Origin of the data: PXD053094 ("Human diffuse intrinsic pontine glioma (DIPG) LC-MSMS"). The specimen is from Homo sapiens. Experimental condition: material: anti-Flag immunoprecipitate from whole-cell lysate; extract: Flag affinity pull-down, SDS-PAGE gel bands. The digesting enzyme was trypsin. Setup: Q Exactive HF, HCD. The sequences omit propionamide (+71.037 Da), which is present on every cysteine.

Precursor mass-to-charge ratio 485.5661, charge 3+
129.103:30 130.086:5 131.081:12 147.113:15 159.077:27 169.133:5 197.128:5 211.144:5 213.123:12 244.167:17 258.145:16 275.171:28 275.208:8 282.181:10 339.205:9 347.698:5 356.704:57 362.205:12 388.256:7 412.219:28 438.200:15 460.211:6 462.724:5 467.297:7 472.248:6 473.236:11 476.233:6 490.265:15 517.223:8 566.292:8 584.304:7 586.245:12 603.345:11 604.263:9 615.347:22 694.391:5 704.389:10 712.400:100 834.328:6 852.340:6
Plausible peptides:
#1 KGTDDSM[+15.9949]TLQSQK [0.99]
Mods: oxidation on M7 | Molecular formula: C57H99N17O25S | Share of listed intensity explained: 34% | Backbone bonds with an ion: 8 of 12 | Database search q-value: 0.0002 | Protein: Histone deacetylase complex subunit SAP18 (SAP18, O00422) | Protein positions: 114-126 | Taxon: Homo sapiens
Marked peaks: 147.11 [y1], 275.17 [y2], 362.21 [y3], 490.27 [y4], 603.35 [y5], 704.39 [y6], 517.22 [b5], 604.26 [b6], 852.34 [b8], 129.10 [y1-H2O], 130.09 [y1-NH3], 258.15 [y2-NH3], 472.25 [y4-H2O], 473.24 [y4-NH3], 586.25 [b6-H2O], 834.33 [b8-H2O]